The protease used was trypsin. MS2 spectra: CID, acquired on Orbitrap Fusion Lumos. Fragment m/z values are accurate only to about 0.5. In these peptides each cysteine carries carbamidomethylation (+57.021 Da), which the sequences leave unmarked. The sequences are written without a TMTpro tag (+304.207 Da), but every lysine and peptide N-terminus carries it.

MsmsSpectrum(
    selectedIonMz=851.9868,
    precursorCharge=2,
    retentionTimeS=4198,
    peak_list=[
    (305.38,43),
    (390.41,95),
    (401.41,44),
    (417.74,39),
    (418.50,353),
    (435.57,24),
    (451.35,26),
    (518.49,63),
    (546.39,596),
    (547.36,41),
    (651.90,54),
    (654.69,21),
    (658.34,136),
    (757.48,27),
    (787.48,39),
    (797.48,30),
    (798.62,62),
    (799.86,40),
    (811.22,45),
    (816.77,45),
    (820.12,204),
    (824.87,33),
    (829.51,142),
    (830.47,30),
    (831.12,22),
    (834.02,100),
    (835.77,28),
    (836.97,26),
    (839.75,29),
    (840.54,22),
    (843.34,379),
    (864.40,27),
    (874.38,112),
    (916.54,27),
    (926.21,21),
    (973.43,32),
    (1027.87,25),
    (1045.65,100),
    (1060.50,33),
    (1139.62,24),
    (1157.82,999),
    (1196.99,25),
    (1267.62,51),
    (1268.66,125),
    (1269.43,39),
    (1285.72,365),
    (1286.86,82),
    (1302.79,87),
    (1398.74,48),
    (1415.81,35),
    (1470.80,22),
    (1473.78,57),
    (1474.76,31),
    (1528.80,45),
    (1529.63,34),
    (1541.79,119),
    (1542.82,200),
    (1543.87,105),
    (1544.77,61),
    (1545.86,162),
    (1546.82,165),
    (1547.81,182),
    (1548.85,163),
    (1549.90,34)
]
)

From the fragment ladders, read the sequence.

The precursor ion at m/z 851.9868 carries charge 2+, so its neutral mass is 1701.959 Da.

The y series is read from the C-terminus and starts from water plus a proton (19.018):
y 401.41: +382.39 = a gap, not read here
y 658.34: +256.93 = a gap that fits A + W, or C(+57.02) + P, or E + Q, or R + T (order open)
y 787.48: +129.14 = E
y 874.38: +86.90 = S
y 973.43: +99.05 = V
y 1060.50: +87.07 = S
y 1157.82: +97.32 = P
y 1285.72: +127.90 = Q
From the final y ion to the full peptide (MH+): 417.25 = L/I with the terminal +304.21

The b ladder begins at 1.007 (a proton) and is read from the N-terminus:
b1 418.50: +417.49 = L/I with the terminal +304.21
b2 546.39: +127.89 = Q
b 829.51: +283.12 = a gap that fits P + W (order open)
b 916.54: +87.03 = S
b 1045.65: +129.11 = E
b 1302.79: +257.14 = a gap that fits A + W, or C(+57.02) + P, or E + Q, or R + T (order open)
b 1415.81: +113.02 = L/I
b 1528.80: +112.99 = L/I
Final b -> MH+ less water: 156.16 = R

Sequence with mass gaps: LQPSVSE{257.14}LLR. Leu and Ile weigh the same, so both are written L.

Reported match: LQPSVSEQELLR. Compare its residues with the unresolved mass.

- QE: calculated 257.101, observed 257.14
Whole peptide: calculated 1701.959 Da, measured 1701.959.

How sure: 99%
Peaks accounted for:
mz,ion
401.41,y3
658.34,y5
787.48,y6
874.38,y7
973.43,y8
1060.50,y9
1157.82,y10
1285.72,y11
418.50,b1
546.39,b2
829.51,b5
916.54,b6
1045.65,b7
1302.79,b9
1415.81,b10
1528.80,b11
1139.62,y10-H2O
1267.62,y11-H2O
1268.66,y11-NH3
1398.74,b10-NH3
390.41,a1
518.49,a2
843.34,precursor-H2O++
547.36,b2 isotope
830.47,b5 isotope
1286.86,y11 isotope
1529.63,b11 isotope